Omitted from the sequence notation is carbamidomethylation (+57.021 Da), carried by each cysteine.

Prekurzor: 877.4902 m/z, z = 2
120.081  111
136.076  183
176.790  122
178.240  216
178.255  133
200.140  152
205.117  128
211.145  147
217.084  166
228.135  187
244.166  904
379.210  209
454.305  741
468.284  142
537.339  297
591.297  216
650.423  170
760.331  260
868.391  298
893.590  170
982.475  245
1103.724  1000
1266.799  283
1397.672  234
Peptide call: VGSEDYPILNVIPIPK, 0.90
Formula: C82H132N18O24; Precursor error: -0.2 ppm; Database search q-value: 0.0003; Source protein: Smu-1 suppressor of mec-8 and unc-52 protein (smu-1, G5EEG7); Organism: Caenorhabditis elegans; Order not fixed by the main ion series: V1-D5, P7-I8, L9-I12, P13-I14, P15-K16
Ions assigned: 136.076 imm(Y) | 200.140 int. LN-CO | 211.145 int. PI | 217.084 int. SE | 228.135 int. LN | 244.166 y2 | 454.305 y4 | 537.339 int. PILNV | 650.423 int. PILNVI | 893.590 y8 | 1103.724 y10 | 1266.799 y11

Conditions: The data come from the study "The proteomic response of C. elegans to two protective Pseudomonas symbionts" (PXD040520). The sample analysed here came from Caenorhabditis elegans. Conditions of this sample: material: whole body; genotype: wild type; treatment: Escherichia coli OP50 (control); time: 12 h post L4 (young adult); medium: peptone-free medium plates. Digestion protease: trypsin. For these measurements the instrument was Orbitrap Fusion Lumos and fragmentation was done by HCD.